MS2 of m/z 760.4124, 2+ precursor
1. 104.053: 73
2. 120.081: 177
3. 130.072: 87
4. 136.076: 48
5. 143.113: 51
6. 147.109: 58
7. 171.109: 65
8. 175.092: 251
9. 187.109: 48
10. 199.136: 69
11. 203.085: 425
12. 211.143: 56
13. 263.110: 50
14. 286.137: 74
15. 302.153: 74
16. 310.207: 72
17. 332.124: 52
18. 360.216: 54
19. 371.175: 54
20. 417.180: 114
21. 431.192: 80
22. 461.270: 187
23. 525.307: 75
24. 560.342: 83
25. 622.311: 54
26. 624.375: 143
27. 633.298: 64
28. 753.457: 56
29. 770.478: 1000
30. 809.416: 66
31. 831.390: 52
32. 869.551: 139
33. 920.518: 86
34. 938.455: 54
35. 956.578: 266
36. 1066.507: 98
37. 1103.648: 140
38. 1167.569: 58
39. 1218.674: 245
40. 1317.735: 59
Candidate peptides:
1. MAVDFSVPLVTNVK: 98%
Monoisotopic mass: 1518.8116 Da | Precursor error: -0.9 ppm | Cleavages seen: 8 of 13 | Measured neutral mass: 1518.810 Da
Fragment matches: 104.053 immonium M, 120.081 immonium F, 175.092 a2+, 187.109 SV internal, 203.085 b2+, 211.143 PL internal, 302.153 b3+, 417.180 b4+, 461.270 y4+, 525.307 PLVTN internal, 560.342 y5+, 624.375 PLVTNV internal, 753.457 y7-NH3+, 770.478 y7+, 869.551 y8+, 956.578 y9+, 1103.648 y10+, 1218.674 y11+, 1317.735 y12+

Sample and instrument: Protease used: trypsin.